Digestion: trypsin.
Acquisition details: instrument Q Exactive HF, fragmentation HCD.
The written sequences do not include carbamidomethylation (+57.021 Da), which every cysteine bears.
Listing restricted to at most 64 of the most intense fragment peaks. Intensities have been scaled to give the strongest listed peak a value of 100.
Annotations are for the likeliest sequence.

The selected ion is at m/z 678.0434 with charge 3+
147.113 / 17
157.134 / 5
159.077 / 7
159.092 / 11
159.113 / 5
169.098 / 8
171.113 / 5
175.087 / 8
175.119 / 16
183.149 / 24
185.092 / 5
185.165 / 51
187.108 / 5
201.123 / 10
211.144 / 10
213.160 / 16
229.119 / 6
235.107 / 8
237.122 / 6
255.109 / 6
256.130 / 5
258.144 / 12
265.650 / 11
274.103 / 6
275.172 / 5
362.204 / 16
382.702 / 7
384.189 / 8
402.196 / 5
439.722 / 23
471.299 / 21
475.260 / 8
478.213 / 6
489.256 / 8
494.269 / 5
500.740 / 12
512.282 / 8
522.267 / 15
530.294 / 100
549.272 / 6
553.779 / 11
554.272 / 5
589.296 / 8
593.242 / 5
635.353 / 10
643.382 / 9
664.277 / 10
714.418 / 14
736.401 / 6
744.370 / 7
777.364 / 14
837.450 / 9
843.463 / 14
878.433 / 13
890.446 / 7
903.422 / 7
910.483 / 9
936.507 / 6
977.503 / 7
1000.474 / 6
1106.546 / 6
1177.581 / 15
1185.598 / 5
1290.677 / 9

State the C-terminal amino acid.
Lysine (K).

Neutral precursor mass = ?
The expression (m/z − 1.00728) × 3 evaluates to 2031.108 Da.

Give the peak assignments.
ion	m/z
y5	530.294
a2	185.165
y1	147.113
y3	362.204
b2	213.160
internal-PISSH	522.267
y7	714.418
y8	843.463
y2-17	258.144
y5^2	265.650
internal-PISSHI	635.353
y17^2	910.483
y6	643.382
y5-18	512.282
internal-PASQ	384.189
y2	275.172
internal-PAS	256.130

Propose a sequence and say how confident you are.
VLPISSHIENVEAIPASQK [confident]

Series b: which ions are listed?
b2.

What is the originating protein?
RNA cytidine acetyltransferase (nath-10, O01757, Caenorhabditis elegans), residues 205 to 223.

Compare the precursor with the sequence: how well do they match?
The theoretical value, m/z 678.0406, yields a relative error of +4.1 ppm.